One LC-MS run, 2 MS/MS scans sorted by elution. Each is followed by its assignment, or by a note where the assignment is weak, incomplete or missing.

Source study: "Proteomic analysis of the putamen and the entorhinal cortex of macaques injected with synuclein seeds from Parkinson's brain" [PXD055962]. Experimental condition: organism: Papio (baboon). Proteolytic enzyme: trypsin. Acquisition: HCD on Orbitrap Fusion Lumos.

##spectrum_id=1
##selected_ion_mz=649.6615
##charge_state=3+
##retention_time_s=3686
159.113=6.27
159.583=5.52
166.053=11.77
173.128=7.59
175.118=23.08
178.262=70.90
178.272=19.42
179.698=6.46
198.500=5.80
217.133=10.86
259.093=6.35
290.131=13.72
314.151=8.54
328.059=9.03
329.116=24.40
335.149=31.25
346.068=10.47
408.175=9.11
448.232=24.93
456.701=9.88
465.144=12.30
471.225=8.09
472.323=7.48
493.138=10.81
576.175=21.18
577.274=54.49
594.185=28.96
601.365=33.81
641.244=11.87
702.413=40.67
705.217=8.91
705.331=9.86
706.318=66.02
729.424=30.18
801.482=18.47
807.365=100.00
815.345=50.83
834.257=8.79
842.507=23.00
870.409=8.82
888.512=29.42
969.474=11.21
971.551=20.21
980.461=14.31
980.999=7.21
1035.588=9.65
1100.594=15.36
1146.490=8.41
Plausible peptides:
1. RPSANC[+57.0215]D[+14.0157]PFSVTEALIR (low, 45%)
2. R[+14.0157]PSANC[+57.0215]DPFSVTEALIR (low, 40%)
The site of the modification is ambiguous.
What each peak is for the first candidate:
ion	m/z
b7	815.345
y6	702.413
y5	601.365
y8	888.512
y1	175.118
y7	801.482
b8++	456.701
y9	1035.588
b7++	408.175
b10	1146.490
y4	472.323

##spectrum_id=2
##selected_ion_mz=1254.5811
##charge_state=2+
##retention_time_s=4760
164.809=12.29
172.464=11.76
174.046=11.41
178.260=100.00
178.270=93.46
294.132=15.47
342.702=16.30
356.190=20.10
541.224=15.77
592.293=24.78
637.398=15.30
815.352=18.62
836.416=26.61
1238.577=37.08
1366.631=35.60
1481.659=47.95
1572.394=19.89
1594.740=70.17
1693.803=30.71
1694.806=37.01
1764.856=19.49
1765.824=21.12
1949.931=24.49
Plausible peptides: no peptide assigned